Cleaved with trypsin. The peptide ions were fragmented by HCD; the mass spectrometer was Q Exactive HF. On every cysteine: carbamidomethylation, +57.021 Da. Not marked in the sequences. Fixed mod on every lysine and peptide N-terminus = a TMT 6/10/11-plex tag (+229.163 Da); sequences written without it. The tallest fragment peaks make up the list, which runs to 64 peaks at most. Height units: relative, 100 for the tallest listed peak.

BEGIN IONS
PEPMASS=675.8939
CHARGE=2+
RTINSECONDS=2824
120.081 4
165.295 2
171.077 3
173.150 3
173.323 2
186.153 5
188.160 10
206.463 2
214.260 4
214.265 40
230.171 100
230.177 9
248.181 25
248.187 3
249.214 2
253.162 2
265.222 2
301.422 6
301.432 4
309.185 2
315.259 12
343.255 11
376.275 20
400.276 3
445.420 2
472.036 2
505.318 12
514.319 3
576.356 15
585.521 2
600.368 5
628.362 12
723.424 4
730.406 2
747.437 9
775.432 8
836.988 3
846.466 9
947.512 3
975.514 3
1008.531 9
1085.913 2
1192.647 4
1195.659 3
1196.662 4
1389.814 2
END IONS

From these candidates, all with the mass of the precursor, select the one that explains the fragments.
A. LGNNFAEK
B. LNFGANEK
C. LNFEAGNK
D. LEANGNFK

Option A: LGNNFAEK.

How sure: 99%
Assignments: 376.275 [y1], 505.318 [y2], 576.356 [y3], 723.424 [y4], 1008.531 [y7], 343.255 [b1], 400.276 [b2], 514.319 [b3], 628.362 [b4], 775.432 [b5], 846.466 [b6], 975.514 [b7], 315.259 [a1], 600.368 [a4], 747.437 [a5], 947.512 [a7], 120.081 [F immonium], 230.171 [cleaved tag]